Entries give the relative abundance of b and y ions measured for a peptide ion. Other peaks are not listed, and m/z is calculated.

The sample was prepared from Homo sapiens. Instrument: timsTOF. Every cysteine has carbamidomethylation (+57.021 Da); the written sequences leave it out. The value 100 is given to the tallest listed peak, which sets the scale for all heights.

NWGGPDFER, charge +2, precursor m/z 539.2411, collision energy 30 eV
```
301.130 (69%) = b2
358.151 (25%) = b3
451.230 (31%) = y3
566.257 (55%) = y4
663.310 (36%) = y5
720.331 (44%) = y6
777.353 (100%) = y7
```

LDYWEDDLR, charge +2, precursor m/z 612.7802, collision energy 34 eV
```
229.118 (33%) = b2
288.203 (33%) = y2
392.182 (28%) = b3
403.230 (25%) = y3
518.257 (53%) = y4
647.299 (100%) = y5
833.379 (38%) = y6
937.357 (12%) = b7
996.442 (44%) = y7
1111.469 (30%) = y8
```

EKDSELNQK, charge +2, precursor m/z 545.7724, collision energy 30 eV
```
389.214 (27%) = y3
502.298 (63%) = y4
631.341 (39%) = y5
702.330 (34%) = b6
718.373 (100%) = y6
816.373 (18%) = b7
833.400 (71%) = y7
```

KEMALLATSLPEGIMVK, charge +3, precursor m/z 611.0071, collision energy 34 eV
```
246.181 (63%) = y2
377.222 (49%) = y3
379.217 (84%) = b7++
429.741 (43%) = b8++
460.222 (84%) = b4
490.306 (51%) = y4
547.327 (41%) = y5
573.307 (100%) = b5
573.315 (74%) = y11++
676.370 (60%) = y6
686.391 (71%) = b6
686.399 (65%) = y13++
757.428 (65%) = b7
773.423 (95%) = y7
858.475 (34%) = b8
886.507 (25%) = y8
945.507 (50%) = b9
973.539 (31%) = y9
1074.586 (23%) = y10
1145.623 (37%) = y11
```

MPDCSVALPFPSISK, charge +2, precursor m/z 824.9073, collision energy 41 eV
```
344.127 (34%) = b3
347.229 (50%) = y3
434.261 (35%) = y4
504.158 (28%) = b4
531.314 (78%) = y5
591.190 (45%) = b5
678.382 (17%) = y6
690.259 (35%) = b6
761.296 (18%) = b7
775.435 (100%) = y7
874.380 (51%) = b8
888.519 (27%) = y8
959.556 (78%) = y9
1058.625 (36%) = y10
1118.501 (38%) = b10
1145.656 (5%) = y11
```

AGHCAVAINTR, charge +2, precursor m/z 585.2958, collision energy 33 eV
```
266.125 (31%) = b3
390.210 (13%) = y3
426.155 (67%) = b4
497.193 (53%) = b5
503.294 (64%) = y4
574.331 (90%) = y5
596.261 (100%) = b6
667.298 (46%) = b7
673.399 (77%) = y6
744.436 (50%) = y7
780.382 (19%) = b8
894.425 (11%) = b9
904.467 (54%) = y8
```

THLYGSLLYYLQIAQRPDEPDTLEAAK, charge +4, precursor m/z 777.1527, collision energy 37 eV
```
289.187 (85%) = y3
443.245 (100%) = b8++
515.261 (40%) = b4
632.361 (31%) = y6
659.315 (39%) = b6
671.336 (64%) = y12++
735.365 (60%) = y13++
770.884 (74%) = y14++
772.399 (74%) = b7
783.422 (70%) = b13++
827.426 (76%) = y15++
844.441 (16%) = y8
882.970 (70%) = b15++
885.483 (34%) = b8
891.455 (79%) = y16++
947.997 (77%) = y17++
961.020 (65%) = b16++
973.484 (50%) = y9
1029.529 (61%) = y18++
1048.546 (53%) = b9
1111.060 (44%) = y19++
1211.609 (63%) = b10
```

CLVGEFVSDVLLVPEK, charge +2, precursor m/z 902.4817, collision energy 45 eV
```
274.122 (45%) = b2
373.190 (41%) = b3
373.208 (100%) = y3
472.277 (79%) = y4
559.254 (41%) = b5
585.361 (23%) = y5
698.445 (33%) = y6
706.323 (84%) = b6
797.513 (39%) = y7
805.391 (41%) = b7
912.540 (38%) = y8
999.572 (22%) = y9
1007.450 (29%) = b9
1098.641 (34%) = y10
1106.519 (20%) = b10
1219.603 (44%) = b11
1245.709 (38%) = y11
1374.751 (17%) = y12
1431.755 (29%) = b13
1530.841 (38%) = y14
```

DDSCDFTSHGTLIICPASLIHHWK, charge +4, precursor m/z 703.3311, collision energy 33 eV
```
333.192 (52%) = y2
470.251 (48%) = y3
544.804 (82%) = y9++
561.693 (65%) = b10++
607.310 (71%) = y4
624.819 (71%) = y10++
720.394 (70%) = y5
833.478 (40%) = y6
873.480 (100%) = y15++
920.510 (77%) = y7
991.547 (51%) = y8
1088.600 (8%) = y9
1248.631 (24%) = y10
```

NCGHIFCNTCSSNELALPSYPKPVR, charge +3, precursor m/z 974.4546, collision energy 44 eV
```
298.698 (71%) = y5++
472.272 (42%) = y8++
499.335 (36%) = y4
582.245 (53%) = b5
596.388 (52%) = y5
841.311 (65%) = b14++
846.483 (40%) = y7
943.536 (100%) = y8
1056.620 (35%) = y9
1127.657 (65%) = y10
1227.101 (67%) = y21++
1324.141 (82%) = y23++
```

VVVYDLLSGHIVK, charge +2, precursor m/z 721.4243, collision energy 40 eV
```
298.213 (35%) = b3
359.265 (65%) = y3
461.276 (83%) = b4
496.324 (54%) = y4
553.346 (36%) = y5
640.378 (75%) = y6
689.387 (46%) = b6
753.462 (100%) = y7
802.471 (37%) = b7
866.546 (28%) = y8
946.524 (6%) = b9
981.573 (69%) = y9
1083.583 (32%) = b10
1144.636 (73%) = y10
1243.704 (46%) = y11
```